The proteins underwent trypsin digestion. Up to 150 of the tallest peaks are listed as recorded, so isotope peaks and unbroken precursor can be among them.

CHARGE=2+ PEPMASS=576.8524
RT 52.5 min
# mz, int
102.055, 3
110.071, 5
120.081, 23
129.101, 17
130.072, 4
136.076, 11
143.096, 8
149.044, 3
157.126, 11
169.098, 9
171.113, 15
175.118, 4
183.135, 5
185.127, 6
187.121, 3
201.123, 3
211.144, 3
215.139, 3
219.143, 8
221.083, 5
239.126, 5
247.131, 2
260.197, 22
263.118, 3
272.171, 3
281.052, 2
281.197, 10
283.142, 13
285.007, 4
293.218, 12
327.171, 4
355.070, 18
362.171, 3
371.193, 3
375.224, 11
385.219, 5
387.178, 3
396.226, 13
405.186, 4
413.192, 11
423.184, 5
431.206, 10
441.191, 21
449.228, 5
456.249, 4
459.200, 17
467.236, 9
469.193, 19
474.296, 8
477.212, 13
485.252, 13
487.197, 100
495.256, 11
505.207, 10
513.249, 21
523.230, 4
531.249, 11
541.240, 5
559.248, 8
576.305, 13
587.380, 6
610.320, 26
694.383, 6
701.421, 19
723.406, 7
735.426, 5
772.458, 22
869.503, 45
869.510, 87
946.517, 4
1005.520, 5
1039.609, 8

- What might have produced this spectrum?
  {"LGLPANLVDLK": "high, 99%"}

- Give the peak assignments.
  * 260.197 = y2+
* 375.224 = y3+
* 474.296 = y4+
* 587.380 = y5+
* 701.421 = y6+
* 772.458 = y7+
* 869.510 = y8+
* 1039.609 = y10+
* 171.113 = b2+
* 129.101 = y1-H2O+
* 283.142 = PAN internal
* 396.226 = LPAN internal
* 610.320 = PANLVD internal